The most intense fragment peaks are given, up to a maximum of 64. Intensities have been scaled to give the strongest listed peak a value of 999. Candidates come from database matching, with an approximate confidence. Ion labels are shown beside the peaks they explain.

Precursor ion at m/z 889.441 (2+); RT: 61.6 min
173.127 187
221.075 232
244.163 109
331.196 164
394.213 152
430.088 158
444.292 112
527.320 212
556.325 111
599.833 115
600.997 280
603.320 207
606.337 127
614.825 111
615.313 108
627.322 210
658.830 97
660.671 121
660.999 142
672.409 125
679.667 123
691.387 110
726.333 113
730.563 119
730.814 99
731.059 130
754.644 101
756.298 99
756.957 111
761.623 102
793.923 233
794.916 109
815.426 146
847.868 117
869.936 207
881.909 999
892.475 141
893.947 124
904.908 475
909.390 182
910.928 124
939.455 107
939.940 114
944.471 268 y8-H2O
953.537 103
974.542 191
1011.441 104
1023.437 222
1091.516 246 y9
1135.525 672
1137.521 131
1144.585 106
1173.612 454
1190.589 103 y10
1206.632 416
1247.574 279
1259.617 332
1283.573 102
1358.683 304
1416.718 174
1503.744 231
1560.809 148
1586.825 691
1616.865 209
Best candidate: YDVPLVEDNPYGQLR
Reliability: low, 60%
Alternative assignments: anything else (low, 40%)

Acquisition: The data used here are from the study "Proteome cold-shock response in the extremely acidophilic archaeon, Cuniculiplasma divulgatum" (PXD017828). Taxonomy: Cuniculiplasma divulgatum. Experimental condition: strain: S5 (JCM 30642T); material: cells; medium: modified DSMZ medium 88. Digestion was done with trypsin.